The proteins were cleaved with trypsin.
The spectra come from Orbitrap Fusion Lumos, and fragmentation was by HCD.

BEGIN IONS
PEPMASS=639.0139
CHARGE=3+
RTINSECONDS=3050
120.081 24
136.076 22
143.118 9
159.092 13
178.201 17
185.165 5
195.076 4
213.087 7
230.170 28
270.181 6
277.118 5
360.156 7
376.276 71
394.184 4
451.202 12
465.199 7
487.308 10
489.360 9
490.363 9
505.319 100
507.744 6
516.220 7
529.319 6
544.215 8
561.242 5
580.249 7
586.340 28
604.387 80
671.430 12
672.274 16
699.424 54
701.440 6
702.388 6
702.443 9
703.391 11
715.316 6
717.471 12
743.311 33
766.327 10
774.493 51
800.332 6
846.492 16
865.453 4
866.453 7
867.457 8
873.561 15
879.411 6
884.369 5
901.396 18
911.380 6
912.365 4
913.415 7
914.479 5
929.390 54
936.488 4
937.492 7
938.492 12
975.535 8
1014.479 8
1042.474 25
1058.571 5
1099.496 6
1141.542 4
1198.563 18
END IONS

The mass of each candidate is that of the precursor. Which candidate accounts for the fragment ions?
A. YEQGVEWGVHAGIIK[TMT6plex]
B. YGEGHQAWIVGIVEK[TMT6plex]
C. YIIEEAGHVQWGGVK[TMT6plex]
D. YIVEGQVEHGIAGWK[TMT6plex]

Result: B, YGEGHQAWIVGIVEK[TMT6plex].

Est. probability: 0.99
Marked peaks: 376.276 -> y1; 505.319 -> y2; 604.387 -> y3; 717.471 -> y4; 774.493 -> y5; 873.561 -> y6; 544.215 -> b5; 672.274 -> b6; 743.311 -> b7; 929.390 -> b8; 465.199 -> b8 2+; 1042.474 -> b9; 1141.542 -> b10; 1198.563 -> b11; 487.308 -> y2-H2O; 911.380 -> b8-H2O; 912.365 -> b8-NH3; 516.220 -> a5; 715.316 -> a7; 901.396 -> a8; 1014.479 -> a9; 270.181 -> int. IVG; 394.184 -> int. GHQA; 136.076 -> imm. Y; 159.092 -> imm. W; 230.170 -> cleaved tag